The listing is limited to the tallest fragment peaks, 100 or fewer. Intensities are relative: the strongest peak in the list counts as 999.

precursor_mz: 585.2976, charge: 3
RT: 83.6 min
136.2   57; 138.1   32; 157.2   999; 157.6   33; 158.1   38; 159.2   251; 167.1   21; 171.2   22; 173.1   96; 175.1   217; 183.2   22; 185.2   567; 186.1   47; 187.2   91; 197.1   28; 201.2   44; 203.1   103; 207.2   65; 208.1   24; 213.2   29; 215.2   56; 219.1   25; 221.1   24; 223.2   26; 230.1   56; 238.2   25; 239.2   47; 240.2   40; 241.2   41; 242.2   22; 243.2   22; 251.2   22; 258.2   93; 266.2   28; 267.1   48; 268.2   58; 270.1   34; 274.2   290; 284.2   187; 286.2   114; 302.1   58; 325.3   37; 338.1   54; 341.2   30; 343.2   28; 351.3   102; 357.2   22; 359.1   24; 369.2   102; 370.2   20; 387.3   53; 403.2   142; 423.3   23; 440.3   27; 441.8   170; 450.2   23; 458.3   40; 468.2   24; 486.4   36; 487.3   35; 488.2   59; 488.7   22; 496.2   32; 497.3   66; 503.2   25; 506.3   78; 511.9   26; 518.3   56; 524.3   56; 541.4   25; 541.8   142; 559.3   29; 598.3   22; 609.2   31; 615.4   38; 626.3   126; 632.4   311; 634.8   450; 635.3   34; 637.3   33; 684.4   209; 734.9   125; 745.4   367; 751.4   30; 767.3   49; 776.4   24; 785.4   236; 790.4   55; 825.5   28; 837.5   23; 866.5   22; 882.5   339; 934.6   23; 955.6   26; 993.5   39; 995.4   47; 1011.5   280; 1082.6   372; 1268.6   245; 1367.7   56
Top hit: ALTTVWAEHLNDEVR
Match probability: 0.99
Modified residues: none
Theoretical neutral mass: 1752.8795 Da
Precursor error: -4.9 ppm
Share of listed intensity explained: 70%
Backbone bonds with an ion: 13 of 14
Organism: Prymnesium parvum
Neutral mass: 1752.871 Da
Fragment assignments:
175.1 → y1
274.2 → y2
403.2 → y3
518.3 → y4
632.4 → y5
745.4 → y6
882.5 → y7
441.8 → y7^2+
1011.5 → y8
506.3 → y8^2+
1082.6 → y9
541.8 → y9^2+
1268.6 → y10
634.8 → y10^2+
1367.7 → y11
684.4 → y11^2+
734.9 → y12^2+
785.4 → y13^2+
185.2 → b2
286.2 → b3
387.3 → b4
486.4 → b5
790.4 → b14^2+
167.1 → b2-H2O
268.2 → b3-H2O
369.2 → b4-H2O
258.2 → a3
157.2 → a2 or y1-H2O
626.3 → y10-NH3^2+ or y10-H2O^2+
159.2 → imm. W
370.2 → b4-H2O iso1

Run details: The sample is from Prymnesium parvum. The sample: strain: 12B1; material: lyophilized cell pellet; extract: tryptic peptides (urea/SDS lysate). Digested with trypsin. Mass spectrometer: Orbitrap Fusion. Fragmentation method: HCD. Low-resolution MS/MS; allow 0.5 m/z on fragment masses.